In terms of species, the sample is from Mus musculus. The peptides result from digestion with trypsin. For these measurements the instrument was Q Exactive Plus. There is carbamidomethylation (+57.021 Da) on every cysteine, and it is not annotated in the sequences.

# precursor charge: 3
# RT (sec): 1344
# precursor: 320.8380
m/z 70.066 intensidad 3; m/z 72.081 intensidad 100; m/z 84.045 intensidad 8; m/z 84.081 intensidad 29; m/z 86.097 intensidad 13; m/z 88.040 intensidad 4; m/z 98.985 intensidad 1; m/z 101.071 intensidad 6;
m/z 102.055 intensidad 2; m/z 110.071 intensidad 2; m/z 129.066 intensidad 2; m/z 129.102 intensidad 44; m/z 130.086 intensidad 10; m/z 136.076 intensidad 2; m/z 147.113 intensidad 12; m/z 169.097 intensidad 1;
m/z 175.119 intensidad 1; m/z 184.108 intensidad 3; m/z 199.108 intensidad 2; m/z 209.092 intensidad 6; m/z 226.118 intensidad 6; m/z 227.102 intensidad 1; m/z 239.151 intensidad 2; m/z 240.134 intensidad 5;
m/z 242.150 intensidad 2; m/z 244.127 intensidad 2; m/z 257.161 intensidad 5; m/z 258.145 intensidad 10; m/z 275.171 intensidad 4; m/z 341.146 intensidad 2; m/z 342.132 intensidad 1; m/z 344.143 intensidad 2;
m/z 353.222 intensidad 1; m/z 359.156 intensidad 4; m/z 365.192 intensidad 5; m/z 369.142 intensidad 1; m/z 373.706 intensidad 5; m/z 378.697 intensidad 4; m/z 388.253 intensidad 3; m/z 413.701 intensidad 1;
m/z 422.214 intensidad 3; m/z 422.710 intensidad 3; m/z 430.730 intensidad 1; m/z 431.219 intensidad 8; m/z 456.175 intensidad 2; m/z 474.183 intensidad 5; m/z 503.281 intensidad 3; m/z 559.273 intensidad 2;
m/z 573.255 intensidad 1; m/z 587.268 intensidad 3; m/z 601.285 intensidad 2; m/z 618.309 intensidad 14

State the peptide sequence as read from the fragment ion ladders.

The neutral mass calculated from the precursor m/z 320.8380 and charge 3+ is 959.492 Da.

Stepping through the y ions from the C-terminus, beginning from water plus a proton (19.018):
y1 147.113: +128.095 = K
y2 275.171: +128.058 = Q
y3 388.253: +113.082 = L/I
y4 503.281: +115.028 = D
y5 618.309: +115.028 = D
Mass difference, last y ion to MH+: 342.19 = a mass that would fit R + W

The steps fix <342.19>DDLQK, where a mass stands for residues that they leave open. Read L as L or I.

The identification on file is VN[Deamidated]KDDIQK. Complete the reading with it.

342.19: VN[Deamidated]K, 342.190 by calculation
Whole peptide: calculated 959.492 Da, measured 959.492.

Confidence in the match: very high
Fragment ions: 147.113 (y1+) | 275.171 (y2+) | 388.253 (y3+) | 503.281 (y4+) | 618.309 (y5+) | 373.706 (y6++) | 431.219 (y7++) | 573.255 (b5+) | 129.102 (y1-H2O+) | 130.086 (y1-NH3+) | 257.161 (y2-H2O+) | 258.145 (y2-NH3+) | 601.285 (y5-NH3+) | 365.192 (y6-NH3++) | 422.214 (y7-H2O++) | 422.710 (y7-NH3++) | 242.150 (internal IQ) | 244.127 (internal N[Deamidated]K) | 344.143 (internal DDI) | 359.156 (internal N[Deamidated]KD) | 474.183 (internal N[Deamidated]KDD) | 72.081 (imm V) | 84.045 (imm Q-NH3) | 84.081 (imm K-NH3) | 86.097 (imm L/I) | 88.040 (imm D) | 101.071 (imm Q)